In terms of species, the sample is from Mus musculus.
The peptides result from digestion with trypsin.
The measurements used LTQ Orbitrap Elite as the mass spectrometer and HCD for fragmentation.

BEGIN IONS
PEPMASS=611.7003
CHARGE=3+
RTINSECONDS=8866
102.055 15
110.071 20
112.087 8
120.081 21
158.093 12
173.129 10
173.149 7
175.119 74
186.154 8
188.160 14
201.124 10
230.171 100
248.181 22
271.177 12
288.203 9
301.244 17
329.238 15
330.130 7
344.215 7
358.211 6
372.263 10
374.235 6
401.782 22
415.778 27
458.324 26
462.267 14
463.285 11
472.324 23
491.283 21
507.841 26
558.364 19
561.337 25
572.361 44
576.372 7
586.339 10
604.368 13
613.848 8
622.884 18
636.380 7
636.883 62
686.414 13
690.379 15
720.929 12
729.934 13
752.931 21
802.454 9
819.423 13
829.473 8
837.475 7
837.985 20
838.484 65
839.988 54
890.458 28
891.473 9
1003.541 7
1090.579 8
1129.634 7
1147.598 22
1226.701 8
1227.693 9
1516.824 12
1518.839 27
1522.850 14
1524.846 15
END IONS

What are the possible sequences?
(tmt)-VK(tmt)GSIAEEVSSIR [0.99]

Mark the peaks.
102.055 = immonium E, 112.087 = immonium R-NH3, 158.093 = y1-NH3, 173.129 = internal-SI-CO, 175.119 = y1, 201.124 = internal-SI, 230.171 = whole tag, 271.177 = y2-NH3, 288.203 = y2, 301.244 = a1, 329.238 = b1, 330.130 = internal-AEE, 358.211 = y3-NH3, 372.263 = b3²⁺, 415.778 = b4²⁺, 462.267 = y4, 472.324 = b5²⁺, 507.841 = b6²⁺, 561.337 = y5, 572.361 = b7²⁺, 636.883 = b8²⁺, 686.414 = b9²⁺, 690.379 = y6, 720.929 = b10-H2O²⁺, 729.934 = b10²⁺, 752.931 = y12²⁺, 819.423 = y7, 890.458 = y8, 1003.541 = y9, 1090.579 = y10, 1147.598 = y11